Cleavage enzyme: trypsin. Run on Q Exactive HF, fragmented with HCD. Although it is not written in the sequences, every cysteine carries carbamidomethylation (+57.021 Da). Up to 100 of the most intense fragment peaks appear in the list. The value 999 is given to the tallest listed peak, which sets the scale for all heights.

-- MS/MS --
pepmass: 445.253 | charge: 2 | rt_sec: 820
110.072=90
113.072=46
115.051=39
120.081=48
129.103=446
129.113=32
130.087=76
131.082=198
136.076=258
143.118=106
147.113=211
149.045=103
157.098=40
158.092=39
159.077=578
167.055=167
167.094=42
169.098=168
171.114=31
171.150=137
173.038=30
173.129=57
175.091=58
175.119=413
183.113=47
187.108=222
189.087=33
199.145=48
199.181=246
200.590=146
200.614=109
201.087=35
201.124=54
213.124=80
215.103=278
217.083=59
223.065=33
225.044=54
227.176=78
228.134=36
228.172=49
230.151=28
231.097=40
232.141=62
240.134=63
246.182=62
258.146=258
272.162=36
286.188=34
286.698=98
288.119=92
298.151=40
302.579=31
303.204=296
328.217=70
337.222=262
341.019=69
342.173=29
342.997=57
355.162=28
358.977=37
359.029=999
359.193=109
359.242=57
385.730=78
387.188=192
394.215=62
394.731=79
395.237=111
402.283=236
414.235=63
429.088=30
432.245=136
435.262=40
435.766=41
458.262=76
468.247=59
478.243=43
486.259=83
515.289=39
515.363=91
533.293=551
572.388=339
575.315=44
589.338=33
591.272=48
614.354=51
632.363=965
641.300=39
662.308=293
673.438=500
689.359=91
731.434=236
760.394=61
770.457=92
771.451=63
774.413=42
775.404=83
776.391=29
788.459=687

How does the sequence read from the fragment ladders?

The precursor's neutral mass is 888.491 Da, given m/z 445.253 and charge 2+.

y series, C-terminal residue first, counted from water plus a proton (19.018):
y1 147.113: +128.095 = K
y2 246.182: +99.069 = V
y3 303.204: +57.022 = G
y4 432.245: +129.041 = E
y5 533.293: +101.048 = T
y6 632.363: +99.070 = V
y7 731.434: +99.071 = V
y8 788.459: +57.025 = G
Remainder from the last y ion to MH+: 101.04 = T

With a proton (1.007) as the starting point, the b ladder from the N-terminus reads:
b2 159.077: +158.070 = a gap (could be A + S, or G + T, in either order)
b3 258.146: +99.069 = V
b5 458.262: +200.116 = a gap (could be L/I + S, or T + V, in either order)

Calculated mass 888.492 Da; matched peptide TGVVTEGVK.

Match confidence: 99%
Explained peaks: 129.103: y1-H2O, 130.087: y1-NH3, 131.082: a2, 147.113: y1, 159.077: b2, 228.172: y2-H2O, 230.151: a3, 240.134: b3-H2O, 246.182: y2, 258.146: b3, 288.119: internal-TEG, 303.204: y3, 387.188: internal-VTEG, 394.731: y8 2+, 414.235: y4-H2O, 432.245: y4, 458.262: b5, 515.289: y5-H2O, 533.293: y5, 614.354: y6-H2O, 632.363: y6, 731.434: y7, 788.459: y8
Likely interfering peptide: VDTGIVKR [z=2] - 175.119: y1, 215.103: b2, 402.283: y3, 486.259: b5, 572.388: y5, 673.438: y6